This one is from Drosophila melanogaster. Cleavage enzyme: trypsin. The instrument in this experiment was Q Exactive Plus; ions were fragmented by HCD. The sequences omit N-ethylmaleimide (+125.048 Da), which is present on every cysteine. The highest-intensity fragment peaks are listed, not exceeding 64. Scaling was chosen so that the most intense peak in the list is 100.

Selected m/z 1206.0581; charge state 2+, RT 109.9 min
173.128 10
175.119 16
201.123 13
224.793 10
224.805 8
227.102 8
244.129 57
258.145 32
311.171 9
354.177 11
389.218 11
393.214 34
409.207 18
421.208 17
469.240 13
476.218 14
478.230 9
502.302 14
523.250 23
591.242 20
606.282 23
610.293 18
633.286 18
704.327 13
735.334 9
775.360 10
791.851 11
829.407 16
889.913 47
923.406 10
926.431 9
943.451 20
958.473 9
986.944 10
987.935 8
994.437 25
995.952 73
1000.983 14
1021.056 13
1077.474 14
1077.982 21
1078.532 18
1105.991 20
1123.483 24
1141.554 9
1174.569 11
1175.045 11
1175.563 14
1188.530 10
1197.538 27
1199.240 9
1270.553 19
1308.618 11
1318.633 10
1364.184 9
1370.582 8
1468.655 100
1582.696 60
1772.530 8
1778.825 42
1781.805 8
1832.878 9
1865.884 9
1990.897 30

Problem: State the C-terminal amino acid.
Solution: Residue: arginine (R).

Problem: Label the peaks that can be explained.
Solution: 173.128 (a2); 175.119 (y1); 201.123 (b2); 258.145 (b3); 311.171 (int(PVN)); 393.214 (a4); 409.207 (int(PDPV)); 421.208 (b4); 523.250 (int(PDPVN)); 606.282 (y4); 633.286 (b6); 791.851 (y13²⁺); 829.407 (b8); 889.913 (y15²⁺); 923.406 (y7); 926.431 (b9-NH3); 943.451 (b9); 986.944 (y17-H2O²⁺); 994.437 (y8); 995.952 (y17²⁺); 1077.474 (y18²⁺); 1077.982 (y18²⁺+i); 1105.991 (y19²⁺); 1123.483 (y9); 1141.554 (b11); 1197.538 (prec-NH3²⁺); 1270.553 (y10); 1468.655 (y12); 1582.696 (y13); 1778.825 (y15); 1990.897 (y17)

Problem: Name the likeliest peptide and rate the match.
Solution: SLGYPDPVNPTFEATTDMYHR
Reliability: 0.99

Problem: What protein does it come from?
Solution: Proline dehydrogenase 1, mitochondrial (slgA, Q04499), residues 524 to 544.

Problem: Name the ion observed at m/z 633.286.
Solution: mz=633.286; ion=b6; description=the first 6 residues (SLGYPD), charge 1+

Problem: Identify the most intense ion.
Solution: The ion y12 gives the peak at m/z 1468.655; it corresponds to the last 12 residues (PTFEATTDMYHR), charge 1+.